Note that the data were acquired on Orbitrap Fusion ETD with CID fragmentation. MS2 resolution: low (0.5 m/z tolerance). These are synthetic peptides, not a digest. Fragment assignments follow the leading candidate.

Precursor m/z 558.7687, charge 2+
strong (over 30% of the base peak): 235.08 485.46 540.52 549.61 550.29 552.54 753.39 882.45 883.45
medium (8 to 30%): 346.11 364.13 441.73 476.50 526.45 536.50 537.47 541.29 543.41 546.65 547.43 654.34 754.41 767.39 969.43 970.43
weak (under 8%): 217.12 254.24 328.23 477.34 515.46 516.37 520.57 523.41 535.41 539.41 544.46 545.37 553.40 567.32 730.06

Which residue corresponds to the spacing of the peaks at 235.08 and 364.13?
The distance between the peaks is 129.05, which fits the residue mass of glutamate (E), 129.04.

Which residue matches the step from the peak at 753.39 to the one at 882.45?
The gap amounts to 129.06; the matching residue is glutamate (E) at residue mass 129.04.

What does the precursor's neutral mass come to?
1115.523 Da, where the mass equals 2 times (m/z − 1.00728).

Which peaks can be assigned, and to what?
217.12 is y2-H2O, 235.08 is y2, 254.24 is b2, 346.11 is y3-H2O, 364.13 is y3, 441.73 is b8^2, 485.46 is b9^2, 549.61 is precursor-H2O^2, 567.32 is b5, 654.34 is b6, 753.39 is b7, 754.41 is b7 M+1, 882.45 is b8, 883.45 is b8 M+1, 969.43 is b9, 970.43 is b9 M+1

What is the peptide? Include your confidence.
RPQANSVESE
Estimated probability: 99%

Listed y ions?
y2 and y3.

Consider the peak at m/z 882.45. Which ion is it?
That peak, m/z 882.45, is b8: the first 8 residues (RPQANSVE), charge 1+.

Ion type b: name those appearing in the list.
b2, b5, b6, b7, b8 and b9.